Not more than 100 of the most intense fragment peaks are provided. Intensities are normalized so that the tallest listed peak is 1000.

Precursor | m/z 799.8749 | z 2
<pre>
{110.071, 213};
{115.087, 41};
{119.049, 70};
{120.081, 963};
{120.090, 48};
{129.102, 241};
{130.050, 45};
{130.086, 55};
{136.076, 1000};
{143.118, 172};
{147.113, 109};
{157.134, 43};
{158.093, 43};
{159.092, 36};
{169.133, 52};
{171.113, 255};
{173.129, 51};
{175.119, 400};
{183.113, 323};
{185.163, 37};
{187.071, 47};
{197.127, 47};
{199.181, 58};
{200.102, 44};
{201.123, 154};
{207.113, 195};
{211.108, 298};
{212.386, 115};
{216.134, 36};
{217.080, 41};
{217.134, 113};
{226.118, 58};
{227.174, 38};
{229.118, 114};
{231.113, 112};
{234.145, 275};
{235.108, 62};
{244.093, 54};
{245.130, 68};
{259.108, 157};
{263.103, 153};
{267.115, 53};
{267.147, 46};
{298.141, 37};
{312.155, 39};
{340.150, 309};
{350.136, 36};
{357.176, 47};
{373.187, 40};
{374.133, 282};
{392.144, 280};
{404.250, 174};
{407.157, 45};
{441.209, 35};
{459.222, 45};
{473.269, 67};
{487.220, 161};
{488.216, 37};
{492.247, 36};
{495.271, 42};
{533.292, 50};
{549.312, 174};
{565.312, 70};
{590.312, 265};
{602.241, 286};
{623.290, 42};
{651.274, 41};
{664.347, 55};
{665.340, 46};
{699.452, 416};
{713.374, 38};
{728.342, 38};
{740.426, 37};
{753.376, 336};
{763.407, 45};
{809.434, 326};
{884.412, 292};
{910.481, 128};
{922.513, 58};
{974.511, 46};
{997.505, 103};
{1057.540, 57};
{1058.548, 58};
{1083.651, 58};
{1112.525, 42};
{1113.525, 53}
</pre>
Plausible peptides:
1. (pyro)-QVEFDIMYGEGISK: 0.99
Modified residues: cyclisation to pyroglutamate on the N-terminus | Chemical formula: C72H107N15O24S | Calculated monoisotopic mass: 1597.7334 Da | Precursor mass error: +1.1 ppm | Share of listed intensity explained: 65% | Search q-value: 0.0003 | Protein: Protein RecA (recA, A0A1I7N369) | Measured neutral mass: 1597.735 Da
Identified fragments: 120.08 Imm-F; 129.10 y1-H2O; 130.09 y1-NH3; 136.08 Imm-Y; 143.12 int. GI-CO; 147.11 y1; 171.11 int. GI; 173.13 int. IS-CO; 183.11 a2; 187.07 int. GE; 201.12 int. IS; 211.11 b2; 216.13 y2-H2O; 217.13 int. IM-CO; 229.12 int. VE; 234.15 y2; 235.11 int. FD-CO; 244.09 int. GEG; 245.13 int. IM; 263.10 int. FD; 312.16 a3; 340.15 b3; 350.14 int. YGE; 357.18 int. GEGI; 374.13 int. EFD-H2O; 392.14 int. EFD; 404.25 y4; 407.16 int. YGEG; 459.22 a4; 487.22 b4; 533.29 y5; 590.31 y6; 602.24 b5; 753.38 y7; 884.41 y8; 997.51 y9; 1112.53 y10; 1113.53 y10 isotope

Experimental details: This one is from Hyphomicrobium sp. MC8b. The sample: strain: MC8b; material: cells; medium: mineral minimal medium; time: exponential phase; genome: PRJEB40967. The peptides result from digestion with trypsin. The mass spectrometer used for acquisition was Q Exactive HF.